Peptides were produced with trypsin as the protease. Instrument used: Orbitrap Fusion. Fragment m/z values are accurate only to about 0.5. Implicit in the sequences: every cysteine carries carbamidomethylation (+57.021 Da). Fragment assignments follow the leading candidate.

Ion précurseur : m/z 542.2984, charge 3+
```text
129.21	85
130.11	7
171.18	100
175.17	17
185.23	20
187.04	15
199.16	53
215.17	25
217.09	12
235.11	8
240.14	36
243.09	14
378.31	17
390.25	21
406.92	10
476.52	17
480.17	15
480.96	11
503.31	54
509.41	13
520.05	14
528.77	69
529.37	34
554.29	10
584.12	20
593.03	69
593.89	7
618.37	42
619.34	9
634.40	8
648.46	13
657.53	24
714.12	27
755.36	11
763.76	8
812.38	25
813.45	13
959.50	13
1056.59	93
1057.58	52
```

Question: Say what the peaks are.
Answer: 175.17 y1+, 390.25 y4+, 503.31 y5+, 618.37 y6+, 755.36 y7+, 378.31 y7++, 812.38 y8+, 406.92 y8++, 959.50 y9+, 480.17 y9++, 1056.59 y10+, 528.77 y10++, 593.03 y11++, 657.53 y12++, 714.12 y13++, 476.52 y13+++, 763.76 y14++, 509.41 y14+++, 199.16 b2+, 171.18 a2+, 648.46 b6-H2O+ or y12-H2O++, 619.34 y6+ isotope, 1057.58 y10+ isotope

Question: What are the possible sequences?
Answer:
* VVIEKPFGHDLGSAR, 99%

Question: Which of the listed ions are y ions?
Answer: y1, y4, y5, y6, y7, y8, y9, y10, y11, y12, y13 and y14.

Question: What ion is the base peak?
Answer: The ion a2+ accounts for m/z 171.18: the first 2 residues (VV), charge 1+, minus CO.